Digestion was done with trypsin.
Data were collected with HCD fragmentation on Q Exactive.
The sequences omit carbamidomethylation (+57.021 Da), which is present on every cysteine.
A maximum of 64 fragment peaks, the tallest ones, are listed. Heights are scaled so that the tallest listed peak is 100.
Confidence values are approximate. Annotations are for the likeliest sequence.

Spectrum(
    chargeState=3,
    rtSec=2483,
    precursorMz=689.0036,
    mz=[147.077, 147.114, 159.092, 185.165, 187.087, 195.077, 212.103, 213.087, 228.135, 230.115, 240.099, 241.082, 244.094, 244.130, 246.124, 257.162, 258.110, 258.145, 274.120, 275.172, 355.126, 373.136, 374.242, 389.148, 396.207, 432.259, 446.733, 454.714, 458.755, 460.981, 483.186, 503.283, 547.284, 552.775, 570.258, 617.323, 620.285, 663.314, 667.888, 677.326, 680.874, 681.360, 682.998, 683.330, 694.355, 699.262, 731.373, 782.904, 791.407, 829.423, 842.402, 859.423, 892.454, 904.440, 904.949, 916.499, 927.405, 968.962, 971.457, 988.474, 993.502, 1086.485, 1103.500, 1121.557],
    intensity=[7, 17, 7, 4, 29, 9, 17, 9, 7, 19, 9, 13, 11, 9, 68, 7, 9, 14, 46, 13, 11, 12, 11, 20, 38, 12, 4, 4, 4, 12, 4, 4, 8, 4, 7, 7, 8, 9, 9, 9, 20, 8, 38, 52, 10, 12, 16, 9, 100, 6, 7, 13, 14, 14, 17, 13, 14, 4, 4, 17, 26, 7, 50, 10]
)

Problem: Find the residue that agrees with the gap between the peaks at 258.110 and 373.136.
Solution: The gap equals 115.026 and corresponds to aspartate (D), which has a residue mass of 115.027.

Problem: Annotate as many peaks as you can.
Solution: y6 = 791.407; parent-NH3^3 = 683.330; y6^2 = 396.207; parent-H2O^3 = 682.998; y8 = 993.502; a2 = 230.115; y1 = 147.114; y15^2 iso1 = 904.949; b8-NH3 = 927.405; y15^2 = 904.440; y7 = 892.454; y2-H2O = 258.145; b2-NH3 = 241.082; b3 = 373.136; y3 = 432.259; b6-H2O = 699.262; internal-DQ = 244.094; b3-H2O = 355.126; y9 = 1121.557; y5 = 694.355; internal-DK = 244.130; b2-H2O = 240.099; b2 = 258.110; y13^2 = 782.904; y5-NH3 = 677.326; y4 = 547.284; internal-VQ = 228.135; b4-H2O = 483.186; y7^2 = 446.733; y9-NH3^2 = 552.775; y16^2 = 968.962

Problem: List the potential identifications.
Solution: QEDQTDKVQTTPFDREK
Confidence: very strong, 99%
Likely also present: SWDEQNNEVQK, 2+, precursor 688.81. Ions: b2 = 274.120; y2 = 275.172; y3 = 374.242; b3 = 389.148; y4 = 503.283; y5 = 617.323; y6 = 731.373; y8 = 988.474; y9 = 1103.500